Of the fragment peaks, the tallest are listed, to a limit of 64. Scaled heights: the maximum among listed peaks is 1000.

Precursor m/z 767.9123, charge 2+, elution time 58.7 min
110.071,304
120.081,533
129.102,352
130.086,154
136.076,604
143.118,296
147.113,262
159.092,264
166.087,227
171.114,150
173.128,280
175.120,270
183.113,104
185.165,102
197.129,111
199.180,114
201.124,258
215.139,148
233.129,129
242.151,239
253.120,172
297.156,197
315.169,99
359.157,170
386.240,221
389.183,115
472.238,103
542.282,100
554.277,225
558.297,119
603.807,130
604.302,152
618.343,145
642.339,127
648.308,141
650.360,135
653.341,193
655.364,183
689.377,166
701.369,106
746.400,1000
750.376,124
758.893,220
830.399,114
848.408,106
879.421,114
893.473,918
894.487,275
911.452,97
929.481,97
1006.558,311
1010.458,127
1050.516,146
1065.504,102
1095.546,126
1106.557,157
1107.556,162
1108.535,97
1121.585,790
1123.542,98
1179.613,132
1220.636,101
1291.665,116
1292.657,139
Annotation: y1 at 147.113, y6 at 618.343, y7 at 689.377, y8 at 746.400, y9 at 893.473, y10 at 1006.558, y11 at 1121.585, y12 at 1220.636, b2 at 171.114, b4 at 315.169, b7 at 642.339, y1-H2O at 129.102, y1-NH3 at 130.086, b4-H2O at 297.156, a2 at 143.118, prec-H2O^2 at 758.893, LS-CO internal at 173.128, LS-H2O internal at 183.113, LS internal at 201.124, SGVD internal at 359.157, imm. F at 120.081
Best candidate: GLSGVDLFGASDAVVK, almost certain
Calculated mass: 1533.8039 Da
Matched intensity: 49%
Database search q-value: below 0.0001
Observed mass: 1533.810 Da
Residues the ladder does not order: G1-L2, S3-G4, S11-V15

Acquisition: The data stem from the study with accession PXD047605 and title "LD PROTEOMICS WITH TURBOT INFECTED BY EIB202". Sample: Scophthalmus maximus. Sample details: material: liver lipid droplets; time: 48 hours post-injection; treatment: PBS injection (control). The digesting enzyme was trypsin. Instrument and fragmentation method: Q Exactive HF, HCD.